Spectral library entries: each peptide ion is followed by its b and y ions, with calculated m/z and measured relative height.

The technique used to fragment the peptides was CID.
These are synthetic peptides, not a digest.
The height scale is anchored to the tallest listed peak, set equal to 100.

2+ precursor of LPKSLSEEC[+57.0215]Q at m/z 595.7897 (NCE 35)
{539.248, 100%} = y9++
{539.355, 100%} = b5
{1044.503, 45%} = b9
{884.472, 37%} = b8
{755.430, 24%} = b7
{652.224, 20%} = y5
{307.107, 19%} = y2
{522.755, 19%} = b9++
{852.340, 14%} = y7
{626.387, 12%} = b6
{980.435, 11%} = y8
{339.239, 9%} = b3
{436.150, 8%} = y3
{1077.488, 6%} = y9
{565.192, 4%} = y4
{426.271, 4%} = b4
{765.308, 3%} = y6
{442.740, 2%} = b8++
{211.144, 2%} = b2
{490.721, 1%} = y8++
{270.181, 1%} = b5++
{378.219, 1%} = b7++

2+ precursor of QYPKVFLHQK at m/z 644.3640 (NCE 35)
{996.599, 100%} = y8
{498.803, 58%} = y8++
{571.311, 42%} = b9++
{616.345, 41%} = b5
{580.335, 33%} = y9++
{1141.615, 25%} = b9
{672.383, 23%} = y5
{771.451, 18%} = y6
{275.171, 14%} = y2
{412.230, 13%} = y3
{292.129, 11%} = b2
{525.314, 9%} = y4
{382.211, 8%} = b6++
{1159.662, 7%} = y9
{517.277, 7%} = b4
{899.546, 6%} = y7
{507.282, 4%} = b8++
{1013.557, 4%} = b8
{876.498, 4%} = b7
{763.414, 3%} = b6
{389.182, 3%} = b3
{386.229, 2%} = y6++
{308.676, 1%} = b5++
{450.277, 1%} = y7++
{336.695, 1%} = y5++

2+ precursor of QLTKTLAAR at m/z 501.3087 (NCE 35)
{760.468, 100%} = y7
{531.325, 90%} = y5
{471.293, 51%} = b4
{430.277, 40%} = y4
{659.420, 34%} = y6
{437.279, 31%} = y8++
{175.119, 26%} = y1
{380.737, 26%} = y7++
{317.193, 22%} = y3
{827.499, 19%} = b8
{242.150, 19%} = b2
{343.198, 15%} = b3
{343.216, 15%} = b6++
{414.253, 15%} = b8++
{873.552, 14%} = y8
{246.156, 13%} = y2
{330.214, 12%} = y6++
{572.340, 12%} = b5
{685.424, 10%} = b6
{756.461, 10%} = b7
{378.734, 4%} = b7++
{286.674, 4%} = b5++
{266.166, 2%} = y5++
{236.150, 1%} = b4++

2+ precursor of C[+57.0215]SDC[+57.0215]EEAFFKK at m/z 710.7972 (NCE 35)
{1058.498, 100%} = y8
{640.382, 80%} = y5
{769.424, 66%} = y6
{569.345, 66%} = y4
{1173.525, 61%} = y9
{898.467, 51%} = y7
{587.266, 48%} = y9++
{630.782, 47%} = y10++
{422.276, 44%} = y3
{529.752, 39%} = y8++
{363.097, 36%} = b3
{1146.387, 32%} = b9
{999.318, 30%} = b8
{275.208, 24%} = y2
{852.250, 23%} = b7
{781.213, 21%} = b6
{652.170, 20%} = b5
{637.744, 17%} = b10++
{1274.482, 14%} = b10
{523.128, 12%} = b4
{248.070, 11%} = b2
{1260.557, 11%} = y10
{385.216, 2%} = y6++

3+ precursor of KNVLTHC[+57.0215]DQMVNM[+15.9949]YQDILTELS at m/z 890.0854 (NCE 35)
{1225.561, 100%} = b20++
{1110.516, 56%} = b18++
{1053.974, 43%} = b17++
{663.818, 39%} = b11++
{853.435, 20%} = b7
{794.357, 20%} = b13++
{1161.040, 14%} = b19++
{997.432, 13%} = b16++
{720.840, 13%} = b12++
{790.419, 12%} = y7
{939.918, 9%} = b15++
{614.284, 8%} = b10++
{1342.620, 7%} = y11
{1096.520, 7%} = b9
{693.404, 6%} = b6
{1081.541, 6%} = y9
{1270.577, 6%} = y21++
{675.392, 6%} = y6
{1227.561, 5%} = b10
{562.308, 5%} = y5
{449.224, 5%} = y4
{556.345, 4%} = b5
{1107.479, 4%} = y18++
{1213.555, 4%} = y20++
{548.764, 4%} = b9++
{968.462, 3%} = b8
{342.214, 3%} = b3
{918.478, 3%} = y8
{1228.577, 3%} = y10
{427.221, 3%} = b7++
{1326.629, 3%} = b11
{455.298, 2%} = b4
{348.177, 2%} = y3
{1440.672, 1%} = b12
{1441.688, 1%} = y12
{347.206, 1%} = b6++
{1572.728, 1%} = y13
{1700.787, 1%} = y14

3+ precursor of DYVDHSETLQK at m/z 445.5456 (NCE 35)
{528.770, 100%} = y9++
{479.235, 24%} = y8++
{279.098, 19%} = b2
{489.303, 4%} = y4
{388.255, 4%} = y3
{423.667, 4%} = b7++
{421.722, 4%} = y7++
{378.166, 3%} = b3
{610.301, 3%} = y10++
{245.155, 3%} = y4++
{705.378, 2%} = y6
{359.146, 1%} = b6++
{147.113, 1%} = y1
{474.191, 1%} = b8++
{353.193, 1%} = y6++
{594.762, 1%} = b10++
{618.346, 1%} = y5
{275.171, 1%} = y2
{717.284, 1%} = b6
{630.252, 1%} = b5
{493.193, 1%} = b4
{842.437, 1%} = y7
{194.631, 1%} = y3++
{947.374, 1%} = b8
{138.089, 1%} = y2++
{846.326, 1%} = b7
{1060.458, 1%} = b9